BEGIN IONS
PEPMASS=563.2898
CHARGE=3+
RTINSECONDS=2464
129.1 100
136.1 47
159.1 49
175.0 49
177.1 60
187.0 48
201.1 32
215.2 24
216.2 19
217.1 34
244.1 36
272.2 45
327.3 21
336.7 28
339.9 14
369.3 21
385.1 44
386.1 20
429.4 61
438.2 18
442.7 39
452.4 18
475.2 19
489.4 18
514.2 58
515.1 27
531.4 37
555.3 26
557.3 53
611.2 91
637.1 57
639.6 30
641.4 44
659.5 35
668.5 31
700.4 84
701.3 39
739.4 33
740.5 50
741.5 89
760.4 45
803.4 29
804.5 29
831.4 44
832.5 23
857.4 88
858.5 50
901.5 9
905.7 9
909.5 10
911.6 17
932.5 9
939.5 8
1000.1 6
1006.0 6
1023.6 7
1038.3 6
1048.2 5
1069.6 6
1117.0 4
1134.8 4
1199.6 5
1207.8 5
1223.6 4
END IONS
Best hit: RLDEWMPTKENLR
How sure: 0.99
Precursor mass error: -2.1 ppm
Intensity explained: 45%
Bond coverage: 9 of 12
Neutral mass: 1686.848 Da
Peak labels: 129.1 [a1] | 857.4 [y7] | 700.4 [b5] | 429.4 [y7(2+)] | 514.2 [b4] | 557.3 [prec-H2O(3+)] | 858.5 [y7+i] | 175.0 [y1] | 159.1 [immonium W] | 136.1 [b2(2+)] | 760.4 [y6] | 385.1 [b3] | 831.4 [b6] | 701.3 [b5+i] | 531.4 [y4] | 659.5 [y5] | 515.1 [b4+i] | 832.5 [b6+i]

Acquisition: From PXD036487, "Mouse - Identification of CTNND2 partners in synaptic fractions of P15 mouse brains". Sample: Mus musculus. Experimental condition: strain: Swiss; material: brain synaptic membrane fraction; time: postnatal day 15. Enzymatic digestion was performed using trypsin. Fragmentation: HCD; instrument: Orbitrap Fusion. MS2 resolution: low (0.5 m/z tolerance).